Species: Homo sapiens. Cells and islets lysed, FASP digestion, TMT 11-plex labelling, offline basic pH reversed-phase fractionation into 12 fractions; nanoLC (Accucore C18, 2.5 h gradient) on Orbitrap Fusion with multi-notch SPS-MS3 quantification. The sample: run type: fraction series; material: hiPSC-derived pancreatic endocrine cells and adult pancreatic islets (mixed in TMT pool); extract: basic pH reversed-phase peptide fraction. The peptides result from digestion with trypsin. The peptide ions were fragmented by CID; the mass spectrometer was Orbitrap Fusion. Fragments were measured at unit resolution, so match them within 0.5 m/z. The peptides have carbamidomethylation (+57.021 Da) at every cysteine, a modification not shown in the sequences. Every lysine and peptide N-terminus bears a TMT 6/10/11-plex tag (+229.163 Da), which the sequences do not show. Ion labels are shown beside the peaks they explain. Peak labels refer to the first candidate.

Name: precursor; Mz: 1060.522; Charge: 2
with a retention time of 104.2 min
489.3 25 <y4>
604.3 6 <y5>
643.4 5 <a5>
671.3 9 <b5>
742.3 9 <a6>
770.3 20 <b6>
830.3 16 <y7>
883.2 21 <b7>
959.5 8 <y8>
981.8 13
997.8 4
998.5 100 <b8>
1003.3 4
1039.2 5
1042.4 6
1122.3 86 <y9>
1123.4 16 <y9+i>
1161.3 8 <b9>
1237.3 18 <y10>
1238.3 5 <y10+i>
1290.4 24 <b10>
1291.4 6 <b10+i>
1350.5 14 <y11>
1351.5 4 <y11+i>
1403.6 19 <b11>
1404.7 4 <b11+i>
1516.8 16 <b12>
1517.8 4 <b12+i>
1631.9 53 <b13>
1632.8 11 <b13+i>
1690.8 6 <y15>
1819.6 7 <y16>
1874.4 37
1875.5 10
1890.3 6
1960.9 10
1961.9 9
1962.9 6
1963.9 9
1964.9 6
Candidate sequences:
#1 AED[Dehydrated]GSVIDYELIDQDAR (weak, 50%)
#2 AEDGS[Dehydrated]VIDYELIDQDAR (very weak, 35%)
The site of the modification is ambiguous.
Species: Homo sapiens
Observed mass: 2119.029 Da